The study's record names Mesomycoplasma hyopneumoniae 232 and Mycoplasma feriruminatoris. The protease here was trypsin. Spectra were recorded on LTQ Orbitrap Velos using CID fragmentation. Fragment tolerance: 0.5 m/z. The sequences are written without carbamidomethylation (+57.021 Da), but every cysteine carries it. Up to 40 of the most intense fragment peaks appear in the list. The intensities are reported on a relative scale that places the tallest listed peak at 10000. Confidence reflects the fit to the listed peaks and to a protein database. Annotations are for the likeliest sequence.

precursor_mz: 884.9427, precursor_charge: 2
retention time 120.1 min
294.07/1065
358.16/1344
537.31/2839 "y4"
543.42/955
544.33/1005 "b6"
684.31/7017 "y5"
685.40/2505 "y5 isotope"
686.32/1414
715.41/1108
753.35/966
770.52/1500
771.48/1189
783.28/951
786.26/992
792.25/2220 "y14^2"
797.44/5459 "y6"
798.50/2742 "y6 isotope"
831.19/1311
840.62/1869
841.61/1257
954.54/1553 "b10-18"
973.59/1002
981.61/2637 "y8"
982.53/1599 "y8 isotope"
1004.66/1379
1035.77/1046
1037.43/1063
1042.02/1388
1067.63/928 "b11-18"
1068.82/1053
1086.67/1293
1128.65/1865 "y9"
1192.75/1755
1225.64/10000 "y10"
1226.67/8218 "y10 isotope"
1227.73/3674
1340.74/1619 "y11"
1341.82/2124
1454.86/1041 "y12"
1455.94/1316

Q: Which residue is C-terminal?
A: K (lysine).

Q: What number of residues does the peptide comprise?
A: The peptide is 16 residues long.

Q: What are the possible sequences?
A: SVGANDPFLAIFNEFK [highly likely]